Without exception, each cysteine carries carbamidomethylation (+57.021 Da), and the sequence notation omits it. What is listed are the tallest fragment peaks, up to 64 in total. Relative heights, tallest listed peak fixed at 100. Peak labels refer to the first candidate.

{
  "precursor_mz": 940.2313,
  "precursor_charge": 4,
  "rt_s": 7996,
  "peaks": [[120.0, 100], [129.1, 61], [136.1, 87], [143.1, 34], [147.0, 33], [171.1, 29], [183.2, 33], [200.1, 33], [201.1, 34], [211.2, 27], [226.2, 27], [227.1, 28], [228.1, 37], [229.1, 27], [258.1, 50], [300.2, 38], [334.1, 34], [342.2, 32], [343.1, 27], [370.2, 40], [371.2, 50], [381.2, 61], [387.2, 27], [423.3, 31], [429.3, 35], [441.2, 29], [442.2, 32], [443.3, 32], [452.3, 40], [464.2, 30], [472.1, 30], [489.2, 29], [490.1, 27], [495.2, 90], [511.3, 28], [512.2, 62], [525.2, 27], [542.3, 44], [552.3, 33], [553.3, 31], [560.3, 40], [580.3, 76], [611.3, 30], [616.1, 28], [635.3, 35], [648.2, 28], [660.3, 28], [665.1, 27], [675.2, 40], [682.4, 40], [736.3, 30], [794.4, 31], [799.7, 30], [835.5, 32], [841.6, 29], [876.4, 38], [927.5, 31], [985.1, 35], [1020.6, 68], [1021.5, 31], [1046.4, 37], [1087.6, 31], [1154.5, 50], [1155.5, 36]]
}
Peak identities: 147.0: y1, 552.3: y4, 665.1: y5, 1154.5: y9, 799.7: y14++, 985.1: y18++, 1020.6: y19++, 171.1: b2, 611.3: b7, 682.4: b8, 1046.4: b11, 387.2: y3-H2O, 648.2: y5-NH3, 143.1: a2, 120.0: immonium F, 136.1: immonium Y, 1155.5: y9 M+1
Leading candidate: VAPGSQAAYSNLAFDLLADALATASGKPYTQLFEEK (probable)
Bonds covered: 11 of 35
Order not shown by the fragments: V1-A2, P3-A7, Y9-N11, L12-L17, D19-A22, T23-K27, P28-Q31, F33-E35

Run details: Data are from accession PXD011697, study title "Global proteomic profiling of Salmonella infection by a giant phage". Sample origin: Salmonella phage SPN3US. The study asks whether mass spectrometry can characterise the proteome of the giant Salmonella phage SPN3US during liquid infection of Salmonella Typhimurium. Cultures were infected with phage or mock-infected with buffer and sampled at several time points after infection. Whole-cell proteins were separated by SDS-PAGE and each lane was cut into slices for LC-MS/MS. Conditions of this sample: material: cells; medium: M9CA medium with glucose. Proteolytic enzyme: trypsin. Instrument = Orbitrap Fusion Lumos. Fragment masses are of low resolution, good to about 0.5 m/z.